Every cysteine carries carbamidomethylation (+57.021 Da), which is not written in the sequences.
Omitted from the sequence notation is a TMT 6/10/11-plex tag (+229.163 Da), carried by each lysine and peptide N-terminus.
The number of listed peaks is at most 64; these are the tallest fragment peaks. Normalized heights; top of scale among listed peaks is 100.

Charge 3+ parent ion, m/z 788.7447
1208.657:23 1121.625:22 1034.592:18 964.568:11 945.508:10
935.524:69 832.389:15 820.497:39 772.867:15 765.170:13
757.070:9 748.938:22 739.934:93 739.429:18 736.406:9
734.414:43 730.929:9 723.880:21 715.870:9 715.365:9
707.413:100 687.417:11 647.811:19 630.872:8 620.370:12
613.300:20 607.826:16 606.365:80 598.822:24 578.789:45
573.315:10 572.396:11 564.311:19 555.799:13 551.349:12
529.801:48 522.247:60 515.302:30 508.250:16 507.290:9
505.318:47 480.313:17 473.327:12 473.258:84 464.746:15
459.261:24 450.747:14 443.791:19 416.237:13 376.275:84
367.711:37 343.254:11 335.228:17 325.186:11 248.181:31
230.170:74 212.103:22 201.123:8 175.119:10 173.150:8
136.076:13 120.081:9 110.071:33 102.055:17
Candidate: LHAS(+79.97)NPNLSSVDLTTEK (confidence 99%)
Modifications: phosphorylation on S4; Theoretical neutral mass: 2363.2140 Da; Precursor error: -0.7 ppm; Matched intensity: 68%; Backbone bonds with an ion: 14 of 16; Protein: Oxysterol-binding protein-related protein 3 isoform X1 (osbpl3b, A0AC58HI10); Observed mass: 2363.212 Da; Order taken from the database: S4-N5, P6-N7
Fragment ions: immonium E (102.055) | immonium H (110.071) | LS internal (201.123) | NP internal (212.103) | cleaved tag (230.170) | PNL internal (325.186) | b1 (343.254) | b5-H3PO4^2 (367.711) | y1 (376.275) | b6-H3PO4^2 (416.237) | y6-H2O^2 (459.261) | b7-H3PO4^2 (473.258) | b2 (480.313) | y2 (505.318) | b7^2 (522.247) | b8-H3PO4^2 (529.801) | b3 (551.349) | b9-H3PO4^2 (573.315) | b8^2 (578.789) | y3 (606.365) | b9-H2O^2 (613.300) | b4-H3PO4 (620.370) | y4 (707.413) | b12-H3PO4^2 (723.880) | b5-H3PO4 (734.414) | b12^2 (772.867) | y5 (820.497) | b5 (832.389) | y6 (935.524) | b7-H3PO4 (945.508) | y7 (1034.592) | y8 (1121.625) | y9 (1208.657)

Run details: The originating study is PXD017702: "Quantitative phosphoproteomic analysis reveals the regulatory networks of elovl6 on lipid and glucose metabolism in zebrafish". Origin (species): Danio rerio. Conditions of this sample: material: liver; extract: IMAC phosphopeptide enrichment; tmt mix: wild type and elovl6 knockout livers. The peptides result from digestion with trypsin. Instrument: Q Exactive Plus, HCD.